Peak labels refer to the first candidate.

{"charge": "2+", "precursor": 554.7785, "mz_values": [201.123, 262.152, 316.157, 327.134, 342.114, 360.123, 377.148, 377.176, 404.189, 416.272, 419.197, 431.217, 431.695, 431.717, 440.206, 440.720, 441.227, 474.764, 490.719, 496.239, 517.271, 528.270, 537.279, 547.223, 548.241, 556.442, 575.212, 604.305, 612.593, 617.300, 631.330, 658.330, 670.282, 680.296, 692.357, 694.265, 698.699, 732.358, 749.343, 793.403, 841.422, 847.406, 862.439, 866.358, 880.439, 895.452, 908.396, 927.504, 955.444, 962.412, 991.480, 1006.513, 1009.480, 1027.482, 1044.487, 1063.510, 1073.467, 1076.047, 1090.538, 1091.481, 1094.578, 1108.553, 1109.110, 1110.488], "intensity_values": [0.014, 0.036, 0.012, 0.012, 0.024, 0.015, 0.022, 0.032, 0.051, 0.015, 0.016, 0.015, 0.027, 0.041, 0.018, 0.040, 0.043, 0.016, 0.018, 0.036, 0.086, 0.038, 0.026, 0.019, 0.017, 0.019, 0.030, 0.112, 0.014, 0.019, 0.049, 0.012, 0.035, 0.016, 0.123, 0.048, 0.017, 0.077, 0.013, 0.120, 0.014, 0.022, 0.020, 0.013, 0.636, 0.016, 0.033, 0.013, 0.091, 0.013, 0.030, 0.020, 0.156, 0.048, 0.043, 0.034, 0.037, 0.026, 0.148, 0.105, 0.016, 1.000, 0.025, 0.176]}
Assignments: 262.152 is y2 +SR | 377.176 is y3 +D | 692.357 is y5 +K(hib)T | 793.403 is y6 +T | 880.439 is y7 +S | 440.720 is y7^2+ | 1009.480 is y8 +E | 631.330 is b5 | 847.406 is b7 +TD | 862.439 is y7-H2O | 431.717 is y7-H2O^2+ | 991.480 is y8-H2O | 496.239 is y8-H2O^2+ | 201.123 is a2 | 1108.553 is p
Hits:
1. VESTK(hib)TDSR - 0.90
Calculated mass: 1107.5408 Da
Precursor error: +1.5 ppm
Backbone bonds with an ion: 7 of 8
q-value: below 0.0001

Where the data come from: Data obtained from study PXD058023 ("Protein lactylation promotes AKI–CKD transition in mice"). Source species: Mus musculus. Recorded for this sample: material: kidney. Digested with trypsin. The spectra were recorded on timsTOF Pro. Charge deconvolution was applied to those fragments whose charge was readable.